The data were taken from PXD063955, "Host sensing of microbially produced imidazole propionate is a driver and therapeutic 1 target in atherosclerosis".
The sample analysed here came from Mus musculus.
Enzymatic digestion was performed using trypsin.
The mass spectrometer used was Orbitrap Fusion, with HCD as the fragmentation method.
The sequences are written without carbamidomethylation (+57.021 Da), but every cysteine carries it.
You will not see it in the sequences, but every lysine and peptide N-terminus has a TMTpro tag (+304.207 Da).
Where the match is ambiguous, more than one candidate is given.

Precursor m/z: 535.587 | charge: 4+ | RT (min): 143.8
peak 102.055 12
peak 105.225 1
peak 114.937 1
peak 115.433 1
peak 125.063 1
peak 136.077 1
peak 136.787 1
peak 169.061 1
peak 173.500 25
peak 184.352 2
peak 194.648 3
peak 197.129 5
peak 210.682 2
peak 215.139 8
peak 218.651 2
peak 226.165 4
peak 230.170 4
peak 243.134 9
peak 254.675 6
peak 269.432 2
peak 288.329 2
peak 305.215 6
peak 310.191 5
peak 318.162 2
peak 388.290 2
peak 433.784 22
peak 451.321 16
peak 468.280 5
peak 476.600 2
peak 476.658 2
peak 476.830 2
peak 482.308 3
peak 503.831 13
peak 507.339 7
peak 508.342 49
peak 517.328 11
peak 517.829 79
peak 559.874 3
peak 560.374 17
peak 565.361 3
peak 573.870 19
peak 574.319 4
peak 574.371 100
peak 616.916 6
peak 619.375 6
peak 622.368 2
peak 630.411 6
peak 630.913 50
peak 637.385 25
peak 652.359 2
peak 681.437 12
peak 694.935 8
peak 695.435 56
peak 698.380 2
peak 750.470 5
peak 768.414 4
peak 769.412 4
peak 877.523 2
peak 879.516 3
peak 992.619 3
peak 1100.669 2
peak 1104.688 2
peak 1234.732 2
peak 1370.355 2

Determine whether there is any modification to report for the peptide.
Negative.

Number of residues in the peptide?
11 residues.

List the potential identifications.
KEPALLELEGK (almost certain, 99%)

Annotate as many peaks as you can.
imm E: 102.06
internal LE-CO: 215.14
y_1²⁺: 226.17
internal LE: 243.13
y_2²⁺: 254.68
cleaved tag: 305.22
y_3-H2O²⁺: 310.19
b_2²⁺: 433.78
y_1: 451.32
b_3²⁺: 482.31
y_2: 508.34
b_4²⁺: 517.83
b_5-H2O²⁺: 565.36
b_5²⁺: 574.37
y_3-H2O: 619.38
b_6²⁺: 630.91
y_3: 637.39
b_7²⁺: 695.44
y_4: 750.47
y_5: 879.52

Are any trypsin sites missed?
Yes, 1; the enzyme did not cut after K1.

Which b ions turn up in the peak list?
b2, b3, b4, b5, b6 and b7.

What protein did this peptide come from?
Adenylyl cyclase-associated protein 1 (Cap1, P40124), residues 316 to 326.